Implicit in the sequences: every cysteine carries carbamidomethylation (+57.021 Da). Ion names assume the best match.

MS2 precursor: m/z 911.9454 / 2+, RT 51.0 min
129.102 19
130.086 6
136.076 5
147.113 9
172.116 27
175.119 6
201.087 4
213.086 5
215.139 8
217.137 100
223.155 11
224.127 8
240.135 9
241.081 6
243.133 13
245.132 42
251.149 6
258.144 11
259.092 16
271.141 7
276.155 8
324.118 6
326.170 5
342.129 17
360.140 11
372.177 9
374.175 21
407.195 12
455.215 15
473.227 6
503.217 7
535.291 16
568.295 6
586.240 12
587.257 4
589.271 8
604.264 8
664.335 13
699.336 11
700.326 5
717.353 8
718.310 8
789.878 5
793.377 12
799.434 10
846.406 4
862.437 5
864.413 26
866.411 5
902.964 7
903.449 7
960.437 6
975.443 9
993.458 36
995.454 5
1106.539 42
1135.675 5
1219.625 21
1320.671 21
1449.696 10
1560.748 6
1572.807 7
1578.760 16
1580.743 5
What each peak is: 147.113 -> y1 +K | 276.155 -> y2 +E | 407.195 -> y3 +M | 535.291 -> y4 +K | 664.335 -> y5 +E | 793.377 -> y6 +E | 864.413 -> y7 +A | 993.458 -> y8 +E | 1106.539 -> y9 +L | 1219.625 -> y10 +L | 1320.671 -> y11 +T | 1578.760 -> y13 +EE | 789.878 -> y13++ | 245.132 -> b2 +MI | 374.175 -> b3 +E | 503.217 -> b4 +E | 604.264 -> b5 +T | 717.353 -> b6 +L | 129.102 -> y1-H2O | 130.086 -> y1-NH3 | 258.144 -> y2-H2O | 846.406 -> y7-H2O | 975.443 -> y8-H2O | 1560.748 -> y13-H2O | 699.336 -> b6-H2O | 217.137 -> a2 | 201.087 -> internal EA | 215.139 -> internal TL | 241.081 -> internal EE-H2O | 243.133 -> internal IE | 259.092 -> internal EE | 342.129 -> internal EET-H2O | 360.140 -> internal EET | 372.177 -> internal IEE | 473.227 -> internal IEET
Rank 1: MIEETLLEAEEKMEK
Assignment confidence: very strong, 99%
Precursor mass error: +1.2 ppm
Cleavages seen: 13 of 14
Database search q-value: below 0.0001

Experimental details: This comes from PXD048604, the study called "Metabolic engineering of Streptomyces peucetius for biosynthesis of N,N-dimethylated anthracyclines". Biological source: Streptomyces peucetius subsp. caesius. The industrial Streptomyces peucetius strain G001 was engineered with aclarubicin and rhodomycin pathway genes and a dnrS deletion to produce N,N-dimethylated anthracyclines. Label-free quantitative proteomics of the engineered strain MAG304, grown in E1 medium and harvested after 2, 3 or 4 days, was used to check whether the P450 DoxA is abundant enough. Digestion: trypsin. For these measurements the instrument was Q Exactive HF and fragmentation was done by HCD.